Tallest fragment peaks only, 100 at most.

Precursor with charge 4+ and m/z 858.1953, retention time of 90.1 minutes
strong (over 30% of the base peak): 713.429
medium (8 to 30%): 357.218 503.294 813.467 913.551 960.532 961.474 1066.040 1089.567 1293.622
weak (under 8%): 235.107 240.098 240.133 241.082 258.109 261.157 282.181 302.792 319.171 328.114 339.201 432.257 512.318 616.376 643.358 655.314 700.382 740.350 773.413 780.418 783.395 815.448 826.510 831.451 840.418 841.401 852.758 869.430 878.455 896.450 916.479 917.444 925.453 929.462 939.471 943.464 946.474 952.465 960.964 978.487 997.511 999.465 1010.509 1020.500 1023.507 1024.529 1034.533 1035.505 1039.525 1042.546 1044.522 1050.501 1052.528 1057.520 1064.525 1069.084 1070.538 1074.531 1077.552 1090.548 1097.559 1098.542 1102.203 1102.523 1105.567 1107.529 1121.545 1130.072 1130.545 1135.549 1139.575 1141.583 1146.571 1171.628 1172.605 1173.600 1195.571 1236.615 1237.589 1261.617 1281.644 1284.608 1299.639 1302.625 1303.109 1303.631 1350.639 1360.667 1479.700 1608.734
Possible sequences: {"RELLMGIFEM[+15.9949]GWEKPSPIQEESIPIALSGR": 0.99}
Modified residues: oxidation on M10
Formula: C153H245N39O46S2
Calculated monoisotopic mass: 3428.7472 Da
Mass error: +1.4 ppm
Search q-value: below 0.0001
Organism: Mus musculus
Residues the ladder does not order: R1-L4, K14-P15, P17-I18, S28-R30
Identified fragments:
int QE-H2O	240.098
int QE	258.109
int IF	261.157
int PIA	282.181
y3	319.171
int PIQ	339.201
y7++	357.218
y4	432.257
y5	503.294
b4	512.318
y6	616.376
b5	643.358
b6	700.382
y7	713.429
b12++	740.350
b7	813.467
y8	826.510
y9	913.551
b15++	917.444
b16-NH3++	952.465
b8	960.532
b16++	960.964
b18-NH3++	1057.520
b18++	1066.040
y19++	1069.084
b9	1089.567
y20++	1097.559
b19-NH3++	1121.545
b19++	1130.072
y11	1171.628
b10-CH4SO	1172.605
b10	1236.615
b11	1293.622
b22++	1302.625
b23-NH3++	1350.639
b12	1479.700
b13	1608.734

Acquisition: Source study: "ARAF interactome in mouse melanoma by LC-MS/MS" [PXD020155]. The sample was prepared from Mus musculus. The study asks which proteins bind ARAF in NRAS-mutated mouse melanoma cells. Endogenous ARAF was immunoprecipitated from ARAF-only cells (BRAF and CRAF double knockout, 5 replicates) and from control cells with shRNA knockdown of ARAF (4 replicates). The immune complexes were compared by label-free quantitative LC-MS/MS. Sample conditions: strain: NRAS-mutated mouse melanoma cells; material: cultured melanoma cells; medium: HAM F-12 with 10% fetal bovine serum; extract: anti-ARAF immunoprecipitation, on-bead tryptic digest. Digest: trypsin. MS instrument: Q Exactive HF-X | fragmentation: HCD.